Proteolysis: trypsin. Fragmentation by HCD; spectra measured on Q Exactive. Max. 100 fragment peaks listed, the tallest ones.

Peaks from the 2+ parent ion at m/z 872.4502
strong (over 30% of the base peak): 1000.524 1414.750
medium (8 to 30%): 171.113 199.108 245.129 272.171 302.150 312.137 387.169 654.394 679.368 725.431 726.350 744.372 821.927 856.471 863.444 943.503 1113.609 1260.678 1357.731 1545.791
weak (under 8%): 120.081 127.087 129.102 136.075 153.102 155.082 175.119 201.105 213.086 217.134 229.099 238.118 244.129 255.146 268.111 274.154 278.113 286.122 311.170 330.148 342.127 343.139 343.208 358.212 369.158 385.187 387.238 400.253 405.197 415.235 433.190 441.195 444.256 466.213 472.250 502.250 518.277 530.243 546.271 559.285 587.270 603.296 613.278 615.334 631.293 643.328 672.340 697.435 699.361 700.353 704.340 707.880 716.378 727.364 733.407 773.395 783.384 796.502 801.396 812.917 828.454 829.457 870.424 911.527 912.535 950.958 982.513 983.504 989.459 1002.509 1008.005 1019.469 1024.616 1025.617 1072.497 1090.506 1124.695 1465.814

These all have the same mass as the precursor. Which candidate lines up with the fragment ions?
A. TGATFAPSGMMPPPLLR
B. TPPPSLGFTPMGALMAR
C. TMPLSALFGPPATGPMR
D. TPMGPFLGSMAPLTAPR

D, that is, TPMGPFLGSMAPLTAPR. b and y ions matched in the spectrum: 2 for A, 5 for B, 5 for C and 27 for D.

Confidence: 99%
Ion assignments:
y1+ +R	175.119
y2+ +P	272.171
y3+ +A	343.208
y4+ +T	444.256
y6+ +PL	654.394
y7+ +A	725.431
y8+ +M	856.471
y9+ +S	943.503
y9++	472.250
y10+ +G	1000.524
y11+ +L	1113.609
y12+ +F	1260.678
y13+ +P	1357.731
y13++	679.368
y14+ +G	1414.750
y14++	707.880
y15+ +M	1545.791
y15++	773.395
y16++ +P	821.927
b2+ +TP	199.108
b3+ +M	330.148
b4+ +G	387.169
b6+ +PF	631.293
b7+ +L	744.372
b8+ +G	801.396
b10+ +SM	1019.469
b11+ +A	1090.506
y2-NH3+	255.146
y10-H2O+	982.513
y10-NH3+	983.504
y14-NH3++	699.361
y16-H2O++	812.917
b3-H2O+	312.137
b4-H2O+	369.158
b5-H2O+	466.213
b6-H2O+	613.278
b8-H2O+	783.384
b9-H2O+	870.424
b11-H2O+	1072.497
a2+	171.113
a3+	302.150
a6+	603.296
a7+	716.378
precursor-H2O++	863.444
GP-CO internal	127.087
GP internal	155.082
PM-CO internal	201.105
PF-CO internal	217.134
PM internal	229.099
PF internal	245.129
PMG internal	286.122
PFL internal	358.212
GPFL internal	415.235
MGPF internal	433.190
PMGPF internal	530.243
PMGPFL internal	643.328
immonium F	120.081